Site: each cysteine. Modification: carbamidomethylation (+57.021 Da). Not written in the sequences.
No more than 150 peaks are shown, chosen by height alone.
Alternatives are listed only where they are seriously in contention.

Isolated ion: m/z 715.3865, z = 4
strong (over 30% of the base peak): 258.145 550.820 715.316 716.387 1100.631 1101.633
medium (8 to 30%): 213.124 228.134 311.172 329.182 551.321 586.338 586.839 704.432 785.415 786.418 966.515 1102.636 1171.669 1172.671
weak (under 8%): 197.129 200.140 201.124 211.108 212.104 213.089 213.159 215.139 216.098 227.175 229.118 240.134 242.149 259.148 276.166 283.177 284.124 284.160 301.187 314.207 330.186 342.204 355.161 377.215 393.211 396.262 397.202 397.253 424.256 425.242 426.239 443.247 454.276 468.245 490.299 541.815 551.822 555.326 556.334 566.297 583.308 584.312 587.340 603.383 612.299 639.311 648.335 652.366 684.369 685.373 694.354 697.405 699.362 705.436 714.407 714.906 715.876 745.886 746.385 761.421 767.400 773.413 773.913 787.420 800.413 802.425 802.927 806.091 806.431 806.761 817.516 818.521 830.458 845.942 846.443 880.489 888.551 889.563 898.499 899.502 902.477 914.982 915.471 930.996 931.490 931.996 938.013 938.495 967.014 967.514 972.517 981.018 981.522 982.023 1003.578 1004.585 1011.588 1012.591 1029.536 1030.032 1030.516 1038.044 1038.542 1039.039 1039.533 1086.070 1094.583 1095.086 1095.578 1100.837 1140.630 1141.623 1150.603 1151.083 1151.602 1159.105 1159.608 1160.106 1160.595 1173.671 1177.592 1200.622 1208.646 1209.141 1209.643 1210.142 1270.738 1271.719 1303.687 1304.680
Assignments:
200.140,a2
211.108,b2-NH3
228.134,b2
301.187,a3
311.172,b3-H2O
314.207,internal TIV
329.182,b3
330.186,b3 13C
342.204,internal IVE
393.211,y7++
397.253,y3
424.256,b4-H2O
425.242,b4-NH3
443.247,internal TIVE
454.276,y4
555.326,y5
556.334,y5 13C
652.366,b6-H2O
684.369,y6
685.373,y6 13C
767.400,y7-H2O
773.413,y13++
773.913,y13++ 13C
785.415,y7
786.418,y7 13C
787.420,y7 13C2
806.091,y21+++
806.431,y21+++ 13C
806.761,y21+++ 13C2
880.489,y15++
898.499,y8
899.502,y8 13C
914.982,b16-H2O++
966.515,b9-H2O
967.514,b9-H2O 13C
972.517,y17-NH3++
981.018,y17++
981.522,y17++ 13C
982.023,y17++ 13C2
1011.588,y9
1012.591,y9 13C
1029.536,y18-NH3++
1030.032,y18-NH3++ 13C
1038.044,y18++
1038.542,y18++ 13C
1039.039,y18++ 13C2
1039.533,y18++ 13C3
1086.070,y19-NH3++
1094.583,y19++
1095.086,y19++ 13C
1095.578,y19++ 13C2
1140.630,y10
1141.623,y10 13C
1150.603,y20-NH3++
1159.105,y20++
1159.608,y20++ 13C
1160.106,y20++ 13C2
1208.646,y21++
1209.141,y21++ 13C
1209.643,y21++ 13C2
1210.142,y21++ 13C3
1303.687,y11
1304.680,y11 13C
Candidate sequences:
  LNTIVELNSNTINKYELITETGHLK via the M+1 peak	85%
Modifications: none
Chemical formula: C126H209N33O42
Intensity explained: 27%
Observed mass: 2857.517 Da (M+1 peak)

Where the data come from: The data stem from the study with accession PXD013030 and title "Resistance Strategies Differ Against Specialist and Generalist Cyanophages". Sample conditions: organism: Synechococcus; treatment: cyanophage infection. Proteins were subjected to digestion with trypsin. Spectra were recorded on Q Exactive using HCD fragmentation.